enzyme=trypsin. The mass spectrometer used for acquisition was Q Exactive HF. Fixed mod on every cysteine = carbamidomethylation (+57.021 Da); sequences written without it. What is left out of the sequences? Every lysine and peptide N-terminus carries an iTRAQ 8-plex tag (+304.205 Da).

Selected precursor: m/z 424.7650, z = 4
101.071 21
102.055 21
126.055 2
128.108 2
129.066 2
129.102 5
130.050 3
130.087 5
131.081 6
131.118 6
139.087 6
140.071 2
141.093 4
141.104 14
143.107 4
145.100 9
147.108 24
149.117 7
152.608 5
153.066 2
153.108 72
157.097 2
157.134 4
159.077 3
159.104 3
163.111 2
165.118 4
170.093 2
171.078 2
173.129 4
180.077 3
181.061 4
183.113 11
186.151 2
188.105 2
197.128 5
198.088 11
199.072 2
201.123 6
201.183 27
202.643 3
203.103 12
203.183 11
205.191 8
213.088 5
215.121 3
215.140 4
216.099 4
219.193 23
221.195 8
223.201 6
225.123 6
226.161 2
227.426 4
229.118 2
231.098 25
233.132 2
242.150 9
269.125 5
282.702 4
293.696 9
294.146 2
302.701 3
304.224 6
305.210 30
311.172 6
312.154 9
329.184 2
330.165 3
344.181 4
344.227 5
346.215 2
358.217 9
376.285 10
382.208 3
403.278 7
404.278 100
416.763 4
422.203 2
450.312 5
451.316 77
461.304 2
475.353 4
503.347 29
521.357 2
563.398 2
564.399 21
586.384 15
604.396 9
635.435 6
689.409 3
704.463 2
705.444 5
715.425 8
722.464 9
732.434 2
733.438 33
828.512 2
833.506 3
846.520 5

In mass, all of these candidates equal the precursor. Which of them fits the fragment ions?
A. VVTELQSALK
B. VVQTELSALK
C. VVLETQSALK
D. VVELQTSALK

VVTELQSALK, option A.

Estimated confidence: 0.99
Fragment assignments: imm Q 101.071, imm E 102.055, y1(2+) 226.161, y2(2+) 282.702, whole tag 305.210, int VTE-H2O 312.154, int VTE 330.165, int TEL 344.181, a1 376.285, b1 404.278, y5-H2O(2+) 416.763, y1 451.316, a2 475.353, b2 503.347, y2 564.399, b3-H2O 586.384, b3 604.396, y3 635.435, y4-H2O 704.463, y4-NH3 705.444, b4-H2O 715.425, y4 722.464, b4 733.438, b5-H2O 828.512, y5-NH3 833.506, b5 846.520